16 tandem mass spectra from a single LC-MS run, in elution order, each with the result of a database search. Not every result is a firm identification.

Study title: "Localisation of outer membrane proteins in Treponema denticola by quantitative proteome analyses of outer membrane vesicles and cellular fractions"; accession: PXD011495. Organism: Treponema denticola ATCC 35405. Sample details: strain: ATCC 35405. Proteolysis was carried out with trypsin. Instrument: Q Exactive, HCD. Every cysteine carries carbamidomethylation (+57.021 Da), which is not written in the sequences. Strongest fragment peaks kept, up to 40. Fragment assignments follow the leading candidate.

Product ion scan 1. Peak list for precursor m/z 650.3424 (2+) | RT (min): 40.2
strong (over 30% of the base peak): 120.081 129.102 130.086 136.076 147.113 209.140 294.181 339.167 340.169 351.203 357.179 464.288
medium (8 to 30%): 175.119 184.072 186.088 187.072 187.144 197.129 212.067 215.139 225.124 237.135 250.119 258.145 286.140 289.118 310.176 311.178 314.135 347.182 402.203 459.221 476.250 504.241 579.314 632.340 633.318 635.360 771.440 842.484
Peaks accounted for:
y1: 147.113
b2: 237.135
y1-H2O: 129.102
y1-NH3: 130.086
y2-H2O: 258.145
b3-H2O: 347.182
a2: 209.140
Call: HVQVAEM(+15.99)VLEK as its M+1 isotope
Probability: 45%
Not ruled out: another sequence or form (prob. 55%)

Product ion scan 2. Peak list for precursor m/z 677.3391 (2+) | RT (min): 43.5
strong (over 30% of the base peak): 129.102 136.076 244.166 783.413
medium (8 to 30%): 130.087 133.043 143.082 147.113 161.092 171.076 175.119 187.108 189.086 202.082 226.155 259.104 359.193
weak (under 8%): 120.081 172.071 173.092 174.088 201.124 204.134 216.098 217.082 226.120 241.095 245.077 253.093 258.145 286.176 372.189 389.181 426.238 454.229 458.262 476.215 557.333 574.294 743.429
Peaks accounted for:
y1: 147.113
y2: 244.166
y3: 359.193
y4: 458.262
y5: 557.333
y7: 743.429
b2: 189.086
y1-H2O: 129.102
y1-NH3: 130.087
y2-H2O: 226.155
b2-H2O: 171.076
a2: 161.092
internal NS-CO: 174.088
internal SV: 187.108
internal NS: 202.082
internal TN: 216.098
internal NSG-H2O: 241.095
internal NSG: 259.104
internal SVV: 286.176
Y immonium: 136.076
Call: STNSGYSVVVDPK as its M+1 isotope
Probability: 98%
Mods: none
Residues whose order the peaks leave open: S1-T2, N3-Y6, S7-V8

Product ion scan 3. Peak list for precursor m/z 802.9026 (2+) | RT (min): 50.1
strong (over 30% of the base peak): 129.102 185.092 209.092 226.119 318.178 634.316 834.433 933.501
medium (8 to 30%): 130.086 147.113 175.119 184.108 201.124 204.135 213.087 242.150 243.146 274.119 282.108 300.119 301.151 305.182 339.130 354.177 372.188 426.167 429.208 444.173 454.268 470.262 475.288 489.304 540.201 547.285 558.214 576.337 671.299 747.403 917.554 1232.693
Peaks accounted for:
y1: 147.113
y2: 204.135
y3: 318.178
y5: 547.285
y6: 634.316
y7: 747.403
y8: 834.433
y9: 933.501
b2: 213.087
b3: 300.119
b5: 444.173
b6: 558.214
b7: 671.299
y1-H2O: 129.102
y1-NH3: 130.086
y3-NH3: 301.151
y4-NH3: 429.208
b3-H2O: 282.108
b4-H2O: 339.130
b5-H2O: 426.167
b6-H2O: 540.201
a2: 185.092
internal SL: 201.124
internal GSNI: 372.188
Call: DPSGSNIVSLSTQNGK as its M+1 isotope
Probability: 99%
Mods: none
Residues whose order the peaks leave open: D1-P2, G4-S5, T12-Q13

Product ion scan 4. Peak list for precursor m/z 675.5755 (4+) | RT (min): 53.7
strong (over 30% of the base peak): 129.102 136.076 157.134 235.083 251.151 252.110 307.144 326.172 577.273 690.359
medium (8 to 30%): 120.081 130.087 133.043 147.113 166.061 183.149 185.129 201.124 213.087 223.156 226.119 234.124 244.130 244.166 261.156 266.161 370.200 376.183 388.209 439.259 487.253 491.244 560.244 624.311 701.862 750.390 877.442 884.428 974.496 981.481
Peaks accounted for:
y1: 147.113
y2: 261.156
y3: 376.183
y7: 877.442
y8: 974.496
b2: 252.110
b5: 577.273
b6: 690.359
y1-H2O: 129.102
y1-NH3: 130.087
y2-NH3: 244.130
y4-NH3: 487.253
b2-NH3: 235.083
b5-NH3: 560.244
internal PID: 326.172
F immonium: 120.081
Y immonium: 136.076
Call: NHPIDIVSTYM(+15.99)GAHATPPEFKDNK as its M+1 isotope
Probability: 85%
Not ruled out: another sequence or form (prob. 15%)
Mods: oxidation on M11
Residues whose order the peaks leave open: N1-H2, P3-D5, V7-T16, P18-K21

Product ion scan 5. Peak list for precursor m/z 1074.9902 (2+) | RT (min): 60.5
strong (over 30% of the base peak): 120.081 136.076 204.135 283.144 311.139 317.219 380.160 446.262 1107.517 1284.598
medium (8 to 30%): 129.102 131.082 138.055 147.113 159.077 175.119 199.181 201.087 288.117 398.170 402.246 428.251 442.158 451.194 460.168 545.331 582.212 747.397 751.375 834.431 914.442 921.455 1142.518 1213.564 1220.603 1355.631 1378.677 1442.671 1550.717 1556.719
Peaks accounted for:
y1: 147.113
y2: 204.135
y3: 317.219
y4: 446.262
y5: 545.331
y7: 747.397
y9: 921.455
y11: 1107.517
y12: 1220.603
y14: 1378.677
y16: 1550.717
b2: 311.139
b3: 398.170
y1-H2O: 129.102
y4-H2O: 428.251
b3-H2O: 380.160
b4-H2O: 451.194
a2: 283.144
internal SA-CO: 131.082
internal SA: 159.077
internal AE: 201.087
internal SAE: 288.117
F immonium: 120.081
Y immonium: 136.076
Call: FYSAEGDSALGESSSDVELGK as its M+1 isotope
Probability: 99%
Mods: none
Residues whose order the peaks leave open: F1-Y2, A4-E5, G6-D7, S8-A9, G11-E12, S15-D16

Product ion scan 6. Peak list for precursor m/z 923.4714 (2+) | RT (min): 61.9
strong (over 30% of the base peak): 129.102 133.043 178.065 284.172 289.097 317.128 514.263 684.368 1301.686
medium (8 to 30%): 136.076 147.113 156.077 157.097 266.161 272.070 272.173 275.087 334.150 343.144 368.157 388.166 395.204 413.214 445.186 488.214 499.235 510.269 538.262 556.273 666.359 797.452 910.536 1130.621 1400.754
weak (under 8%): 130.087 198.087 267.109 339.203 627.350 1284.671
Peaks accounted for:
y1: 147.113
y2: 284.172
y3: 413.214
y4: 514.263
y5: 627.350
y6: 684.368
y7: 797.452
y8: 910.536
y10: 1130.621
y12: 1301.686
y13: 1400.754
b2: 157.097
b3: 317.128
b4: 445.186
y1-NH3: 130.087
y2-H2O: 266.161
y3-H2O: 395.204
y6-H2O: 666.359
y12-NH3: 1284.671
a2: 129.102
internal EH: 267.109
internal CQ: 289.097
internal TEH: 368.157
internal VCQ: 388.166
C(cam) immonium: 133.043
Y immonium: 136.076
Call: GVCQVGNGYLIGITEHK as its M+1 isotope
Probability: 99%
Mods: only the fixed ones
Residues whose order the peaks leave open: G1-V2, G6-N7, G8-Y9

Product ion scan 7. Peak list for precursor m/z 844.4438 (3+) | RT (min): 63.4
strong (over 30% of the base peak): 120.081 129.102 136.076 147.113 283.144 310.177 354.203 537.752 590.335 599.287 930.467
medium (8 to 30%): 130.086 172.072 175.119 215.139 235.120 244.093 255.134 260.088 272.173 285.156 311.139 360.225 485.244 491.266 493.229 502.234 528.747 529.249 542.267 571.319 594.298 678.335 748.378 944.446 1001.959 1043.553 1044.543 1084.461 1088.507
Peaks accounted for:
y1: 175.119
y5: 571.319
y9: 930.467
y10: 1043.553
b8++: 502.234
b9++: 537.752
b10++: 594.298
b8-H2O++: 493.229
b9-H2O++: 528.747
b12-H2O++: 678.335
a2: 215.139
b9-H2O++ isotope: 529.249
Call: EIQEHTQHAIVSLLGSNTPAVER as its M+2 isotope
Probability: 90%
Mods: none
Residues whose order the peaks leave open: E1-H8, V11-L13, G15-T18, P19-E22

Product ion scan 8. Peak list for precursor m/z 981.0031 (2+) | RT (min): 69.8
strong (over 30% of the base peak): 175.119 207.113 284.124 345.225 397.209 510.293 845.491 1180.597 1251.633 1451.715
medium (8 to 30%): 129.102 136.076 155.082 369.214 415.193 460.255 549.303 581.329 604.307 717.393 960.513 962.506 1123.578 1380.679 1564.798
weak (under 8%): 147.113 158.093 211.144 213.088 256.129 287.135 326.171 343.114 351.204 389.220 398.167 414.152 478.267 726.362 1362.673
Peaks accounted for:
y1: 175.119
y3: 345.225
y4: 460.255
y6: 604.307
y7: 717.393
y8: 845.491
y9: 960.513
y10: 1123.578
y11: 1180.597
y12: 1251.633
y13: 1380.679
y14: 1451.715
y14++: 726.362
y15: 1564.798
b2: 155.082
b3: 284.124
b4: 397.209
b5: 510.293
b6: 581.329
y1-NH3: 158.093
y13-H2O: 1362.673
a3: 256.129
a4: 369.214
Y immonium: 136.076
Call: (+26.02)-AGELLAEAGYDKLGSDGIR
Probability: 90%
Mods: an acetaldehyde adduct on the N-terminus
Precursor mass error: +0.8 ppm
Residues whose order the peaks leave open: A1-G2, G14-S15, G17-I18

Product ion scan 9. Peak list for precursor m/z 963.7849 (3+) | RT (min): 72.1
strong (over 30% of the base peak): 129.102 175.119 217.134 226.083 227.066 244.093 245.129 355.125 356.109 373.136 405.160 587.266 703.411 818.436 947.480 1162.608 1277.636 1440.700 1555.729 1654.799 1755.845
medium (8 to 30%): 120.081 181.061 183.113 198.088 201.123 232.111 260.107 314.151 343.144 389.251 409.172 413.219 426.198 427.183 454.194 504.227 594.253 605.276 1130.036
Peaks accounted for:
y1: 175.119
y3: 389.251
y6: 703.411
y7: 818.436
y8: 947.480
y10: 1162.608
y11: 1277.636
y12: 1440.700
y13: 1555.729
y14: 1654.799
y15: 1755.845
y19++: 1130.036
b2: 244.093
b3: 373.136
b2-H2O: 226.083
b2-NH3: 227.066
b3-H2O: 355.125
b3-NH3: 356.109
b4-H2O: 454.194
internal VT-H2O: 183.113
internal VT: 201.123
internal PF-CO: 217.134
internal CV-CO: 232.111
internal PF: 245.129
internal CV: 260.107
internal PFC: 405.160
internal PFCV: 504.227
internal PFCVT: 605.276
F immonium: 120.081
Call: QDEVGTPFCVTVDYDSKEDNTVTLR as its M+1 isotope
Probability: 99%
Mods: only the fixed ones
Residues whose order the peaks leave open: Q1-D2, V4-T6, P7-V10, S16-K17, N20-V22, T23-L24

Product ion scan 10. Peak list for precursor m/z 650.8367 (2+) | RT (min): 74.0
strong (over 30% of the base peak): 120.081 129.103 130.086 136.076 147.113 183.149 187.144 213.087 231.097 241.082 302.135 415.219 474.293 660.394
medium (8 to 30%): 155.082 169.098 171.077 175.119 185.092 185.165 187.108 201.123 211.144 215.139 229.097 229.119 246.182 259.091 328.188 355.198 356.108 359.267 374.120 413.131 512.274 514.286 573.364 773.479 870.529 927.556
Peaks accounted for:
y1: 147.113
y2: 246.182
y3: 359.267
y4: 474.293
y5: 573.364
y6: 660.394
y7: 773.479
y8: 870.529
y9: 927.556
b2: 259.091
b3: 374.120
y1-H2O: 129.103
y1-NH3: 130.086
b2-H2O: 241.082
b3-H2O: 356.108
b4-H2O: 413.131
a2: 231.097
internal SVD: 302.135
internal VDL: 328.188
internal GPIS: 355.198
internal ISVD: 415.219
internal PISVD: 512.274
Call: (+42.01)-TDDGPISVDLVK
Probability: 70%
Not ruled out: another sequence or form (prob. 30%)

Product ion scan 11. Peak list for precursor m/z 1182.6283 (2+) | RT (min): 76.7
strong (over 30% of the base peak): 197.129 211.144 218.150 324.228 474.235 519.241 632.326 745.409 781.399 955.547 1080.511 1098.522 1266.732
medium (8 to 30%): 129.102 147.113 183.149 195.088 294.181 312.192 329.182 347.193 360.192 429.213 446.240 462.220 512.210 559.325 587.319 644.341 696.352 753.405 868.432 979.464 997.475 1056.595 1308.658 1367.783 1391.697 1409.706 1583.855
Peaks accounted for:
y1: 147.113
y2: 218.150
y3: 347.193
y4: 462.220
y5: 519.241
y6: 632.326
y7: 745.409
y9: 955.547
y10: 1056.595
y12: 1266.732
y13: 1367.783
y15: 1583.855
b2: 197.129
b3: 360.192
b4: 474.235
b5: 587.319
b6: 644.341
b7: 781.399
b8: 868.432
b9: 997.475
b10: 1098.522
b12: 1308.658
b13: 1409.706
y1-H2O: 129.102
y3-H2O: 329.182
b9-H2O: 979.464
b10-H2O: 1080.511
b13-H2O: 1391.697
b13-H2O++: 696.352
a4: 446.240
a5: 559.325
a7: 753.405
internal PI-CO: 183.149
internal GH: 195.088
internal PI: 211.144
internal TPI-H2O: 294.181
internal TPI: 312.192
internal PII: 324.228
Call: (+26.02)-LGYNIGHSETPITPIIIGDEAK
Probability: 90%
Mods: an acetaldehyde adduct on the N-terminus
Precursor mass error: +2.0 ppm
Residues whose order the peaks leave open: L1-G2, P11-I12, P14-I15

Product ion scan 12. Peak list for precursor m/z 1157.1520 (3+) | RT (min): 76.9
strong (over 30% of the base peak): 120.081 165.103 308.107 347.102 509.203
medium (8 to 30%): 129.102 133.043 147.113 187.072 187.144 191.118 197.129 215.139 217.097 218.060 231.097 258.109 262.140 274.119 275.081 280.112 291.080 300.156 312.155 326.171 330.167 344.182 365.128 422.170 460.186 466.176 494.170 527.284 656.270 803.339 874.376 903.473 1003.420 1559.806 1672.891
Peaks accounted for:
y1: 147.113
y2: 262.140
y3: 422.170
y4: 509.203
y5: 656.270
y6: 803.339
y7: 874.376
y8: 1003.420
b2: 308.107
b3: 365.128
b4: 494.170
y1-H2O: 129.102
a2: 280.112
a4: 466.176
internal GE: 187.072
internal LT-CO: 187.144
internal LT-H2O: 197.129
internal LT: 215.139
internal CG: 218.060
internal TE: 231.097
internal CN: 275.081
internal GEL: 300.156
internal TEV-H2O: 312.155
internal ELT-H2O: 326.171
internal TEV: 330.167
internal ELT: 344.182
internal CGE: 347.102
internal CGEL: 460.186
F immonium: 120.081
C(cam) immonium: 133.043
Call: FCGELTEVTLECNYGGEDDFKEAFFSCDK as its M+2 isotope
Probability: 65%
Not ruled out: FCGELTEVTLECN(+0.98)YGGEDDFKEAFFSCDK as its M+1 isotope (prob. 25%)
The extra dalton could be deamidation or an isotope peak.

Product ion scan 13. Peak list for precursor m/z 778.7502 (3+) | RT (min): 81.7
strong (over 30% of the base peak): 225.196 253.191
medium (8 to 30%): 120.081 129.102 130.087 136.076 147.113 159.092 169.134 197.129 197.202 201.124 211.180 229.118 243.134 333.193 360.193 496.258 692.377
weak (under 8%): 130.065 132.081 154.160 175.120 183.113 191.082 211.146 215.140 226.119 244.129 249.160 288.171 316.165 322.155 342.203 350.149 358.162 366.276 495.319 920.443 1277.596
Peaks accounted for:
y1: 147.113
y2: 333.193
y3: 496.258
y5: 692.377
b2: 253.191
b3: 366.276
b4: 495.319
y1-H2O: 129.102
y1-NH3: 130.087
y2-NH3: 316.165
a2: 225.196
internal PV-CO: 169.134
internal PV: 197.129
internal EV-CO: 201.124
internal IP: 211.146
internal IE-CO: 215.140
internal EV: 229.118
internal IE: 243.134
internal DK: 244.129
internal YW-CO: 322.155
internal IEV: 342.203
internal YW: 350.149
internal EVE: 358.162
internal PVY: 360.193
F immonium: 120.081
Y immonium: 136.076
W immonium: 159.092
Call: (+26.02)-ILIEVEFGDKETEIPVYWK
Probability: 40%
Not ruled out: another sequence or form (prob. 60%)

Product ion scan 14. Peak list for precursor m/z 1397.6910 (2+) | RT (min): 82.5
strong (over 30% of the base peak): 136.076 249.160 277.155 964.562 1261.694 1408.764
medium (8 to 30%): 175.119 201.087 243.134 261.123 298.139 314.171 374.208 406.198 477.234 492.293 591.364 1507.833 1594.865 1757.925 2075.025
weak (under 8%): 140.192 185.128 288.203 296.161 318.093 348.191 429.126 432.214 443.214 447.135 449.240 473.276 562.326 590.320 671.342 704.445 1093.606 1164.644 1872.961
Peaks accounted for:
y1: 175.119
y2: 288.203
y4: 492.293
y5: 591.364
y6: 704.445
y8: 964.562
y9: 1093.606
y10: 1164.644
y11: 1261.694
y12: 1408.764
y13: 1507.833
y14: 1594.865
y15: 1757.925
y16: 1872.961
y18: 2075.025
b2: 277.155
b3: 406.198
b4: 477.234
b5: 590.320
a2: 249.160
a4: 449.240
a5: 562.326
internal AL: 185.128
internal EA: 201.087
internal LE: 243.134
internal PY: 261.123
internal LEA-H2O: 296.161
internal PAE: 298.139
internal LEA: 314.171
internal SDD: 318.093
internal PYI: 374.208
internal EALE: 443.214
internal ESDD: 447.135
internal PYIV: 473.276
internal PAEPYI: 671.342
Y immonium: 136.076
Call: YLEALESDDYSVFPAEPYIVGFLR as its M+1 isotope
Probability: 99%
Mods: none
Residues whose order the peaks leave open: Y1-L2, S7-D8, P17-Y18, G21-F22

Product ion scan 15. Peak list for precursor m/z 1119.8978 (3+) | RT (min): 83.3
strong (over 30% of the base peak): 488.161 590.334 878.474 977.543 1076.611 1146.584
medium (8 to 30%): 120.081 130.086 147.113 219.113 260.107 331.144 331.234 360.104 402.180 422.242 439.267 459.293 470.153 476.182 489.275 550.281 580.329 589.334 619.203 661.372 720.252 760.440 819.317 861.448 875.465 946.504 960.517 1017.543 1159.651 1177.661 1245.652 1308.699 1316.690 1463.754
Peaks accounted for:
y1: 147.113
y3: 331.234
y4: 459.293
y5: 590.334
y6: 661.372
y7: 760.440
y8: 875.465
y9: 946.504
y10: 1017.543
y11: 1146.584
y12: 1245.652
y13: 1316.690
y14: 1463.754
b4: 439.267
b8: 878.474
b9: 977.543
b9++: 489.275
b10: 1076.611
b11: 1177.661
b11++: 589.334
b12: 1308.699
y1-NH3: 130.086
b4-NH3: 422.242
b8-NH3: 861.448
b9-NH3: 960.517
b11-H2O: 1159.651
b11-H2O++: 580.329
internal FA: 219.113
internal MQ: 260.107
internal AMQ: 331.144
internal DED: 360.104
internal AMQA: 402.180
internal TMQD: 476.182
internal QDED: 488.161
F immonium: 120.081
Call: (+26.02)-KGINPDNIVVTMQDEDVFAVEAADVAMQAIK
Probability: 90%
Mods: an acetaldehyde adduct on the N-terminus
Precursor mass error: +2.5 ppm
Residues whose order the peaks leave open: K1-N4, P5-I8, Q13-V17, A29-I30

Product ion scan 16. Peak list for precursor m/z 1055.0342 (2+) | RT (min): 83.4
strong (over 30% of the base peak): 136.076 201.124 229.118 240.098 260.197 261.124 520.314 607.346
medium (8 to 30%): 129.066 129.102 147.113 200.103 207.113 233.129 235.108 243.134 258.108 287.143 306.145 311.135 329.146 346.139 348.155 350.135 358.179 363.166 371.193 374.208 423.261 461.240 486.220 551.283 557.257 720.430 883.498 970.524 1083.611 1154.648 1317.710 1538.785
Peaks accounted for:
y1: 147.113
y2: 260.197
y3: 423.261
y4: 520.314
y5: 607.346
y6: 720.430
y7: 883.498
y8: 970.524
y9: 1083.611
y10: 1154.648
y11: 1317.710
b2: 229.118
b4: 486.220
b5: 557.257
y1-H2O: 129.102
a2: 201.124
internal QA: 200.103
internal AY-CO: 207.113
internal PY-CO: 233.129
internal AY: 235.108
internal EQ-H2O: 240.098
internal LE: 243.134
internal EQ: 258.108
internal PY: 261.124
internal AYA: 306.145
internal EQA-H2O: 311.135
internal EQA: 329.146
internal SPY: 348.155
internal QAY: 363.166
internal LEQ: 371.193
internal PYL: 374.208
internal YLSP: 461.240
Y immonium: 136.076
Call: DLEQAYAYAISYLSPYLK as its M+1 isotope
Probability: 99%
Mods: none
Residues whose order the peaks leave open: D1-L2, E3-Q4, Y6-A7